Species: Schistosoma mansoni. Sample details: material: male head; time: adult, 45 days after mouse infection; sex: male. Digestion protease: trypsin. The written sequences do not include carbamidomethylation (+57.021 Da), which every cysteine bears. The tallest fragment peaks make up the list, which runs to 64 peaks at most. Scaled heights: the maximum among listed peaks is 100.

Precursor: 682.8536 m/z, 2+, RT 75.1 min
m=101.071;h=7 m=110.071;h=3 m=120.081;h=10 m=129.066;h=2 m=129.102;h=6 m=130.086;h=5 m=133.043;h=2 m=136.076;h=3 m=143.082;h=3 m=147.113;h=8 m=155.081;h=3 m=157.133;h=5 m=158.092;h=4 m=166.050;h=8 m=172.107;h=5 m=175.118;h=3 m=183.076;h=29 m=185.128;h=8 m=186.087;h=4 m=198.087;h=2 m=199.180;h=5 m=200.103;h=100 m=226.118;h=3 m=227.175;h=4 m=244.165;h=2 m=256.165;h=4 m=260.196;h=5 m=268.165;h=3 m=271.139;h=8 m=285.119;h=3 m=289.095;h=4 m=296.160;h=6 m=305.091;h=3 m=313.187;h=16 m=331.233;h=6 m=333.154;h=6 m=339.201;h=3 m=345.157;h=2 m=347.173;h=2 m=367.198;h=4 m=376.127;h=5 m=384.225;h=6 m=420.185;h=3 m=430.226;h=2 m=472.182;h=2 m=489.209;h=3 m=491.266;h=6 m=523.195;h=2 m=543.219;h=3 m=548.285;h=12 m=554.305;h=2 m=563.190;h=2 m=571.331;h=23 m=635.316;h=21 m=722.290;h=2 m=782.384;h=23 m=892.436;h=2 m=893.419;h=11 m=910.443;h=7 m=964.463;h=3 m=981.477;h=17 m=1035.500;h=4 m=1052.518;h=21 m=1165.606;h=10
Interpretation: AQIAAQFSGCALK [almost certain, 99%]
Formula: C59H97N17O18S | Theoretical neutral mass: 1363.6918 Da | Explained intensity: 79% | Species: Schistosoma mansoni | Order not fixed by the main ion series: A1-Q2
What each peak is: b2 at 200.103 | b2-NH3 at 183.076 | y7 at 782.384 | y10 at 1052.518 | y6 at 635.316 | y9 at 981.477 | b3 at 313.187 | y5 at 548.285 | y8-NH3 at 893.419 | y11 at 1165.606 | immonium F at 120.081 | internal-IA at 185.128 | internal-AAQ at 271.139 | y1 at 147.113 | immonium Q at 101.071 | y8 at 910.443 | b3-NH3 at 296.160 | y1-H2O at 129.102 | y3 at 331.233 | y4 at 491.266 | b4 at 384.225 | y2 at 260.196 | y1-NH3 at 130.086 | internal-SGCA at 376.127 | a2 at 172.107 | internal-IA-CO at 157.133 | internal-GCA at 289.095 | b4-NH3 at 367.198 | y10-NH3 at 1035.500 | internal-IAA at 256.165 | internal-AA at 143.082 | internal-SGC at 305.091 | internal-QFSG at 420.185 | immonium C(cam) at 133.043 | internal-CAL at 345.157 | internal-AQF at 347.173 | y8-H2O at 892.436